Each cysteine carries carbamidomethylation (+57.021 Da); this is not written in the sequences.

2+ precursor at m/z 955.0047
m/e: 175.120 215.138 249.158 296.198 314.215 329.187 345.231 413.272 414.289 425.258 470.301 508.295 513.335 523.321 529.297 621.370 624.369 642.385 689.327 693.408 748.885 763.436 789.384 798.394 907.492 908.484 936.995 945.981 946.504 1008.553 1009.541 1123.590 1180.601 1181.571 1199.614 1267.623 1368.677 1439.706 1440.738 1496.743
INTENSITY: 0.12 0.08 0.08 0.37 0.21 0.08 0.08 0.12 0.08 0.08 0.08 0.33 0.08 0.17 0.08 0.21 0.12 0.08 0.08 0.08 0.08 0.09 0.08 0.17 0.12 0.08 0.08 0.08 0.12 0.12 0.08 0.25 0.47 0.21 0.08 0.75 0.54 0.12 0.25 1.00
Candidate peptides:
  ITVVGATSGDTGSAAIYGLR [99%]
Mods: none
Elemental formula: C82H137N23O29
Calculated monoisotopic mass: 1907.9953 Da
Observed mass: 1907.995 Da
Identified fragments:
- y1+, 175.120
- b2+, 215.138
- b3-H2O+, 296.198
- y3+, 345.231
- b4+, 413.272
- b5+, 470.301
- y4+, 508.295
- b6-H2O+, 523.321
- y5+, 621.370
- b7-H2O+, 624.369
- b7+, 642.385
- y16++, 748.885
- y7+, 763.436
- y17++, 798.394
- y9+, 907.492
- precursor-H2O++, 945.981
- precursor-NH3++, 946.504
- y10+, 1008.553
- y11+, 1123.590
- y12+, 1180.601
- b14-H2O+, 1199.614
- y13+, 1267.623
- y14+, 1368.677
- y15+, 1439.706
- y16+, 1496.743

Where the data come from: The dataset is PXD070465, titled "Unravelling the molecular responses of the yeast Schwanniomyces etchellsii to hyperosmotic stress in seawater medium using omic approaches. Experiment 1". Schwanniomyces etchellsii was grown in freshwater-based (YPD) or seawater-based (SW-YPD) medium and sampled at different growth stages. Proteomes were compared to find molecular features behind its halotolerance. Conditions of this sample: organism: Schwanniomyces etchellsii; strain: CECT 11406; material: yeast cells. Cleaved with trypsin. The measurements were made on TripleTOF 6600+.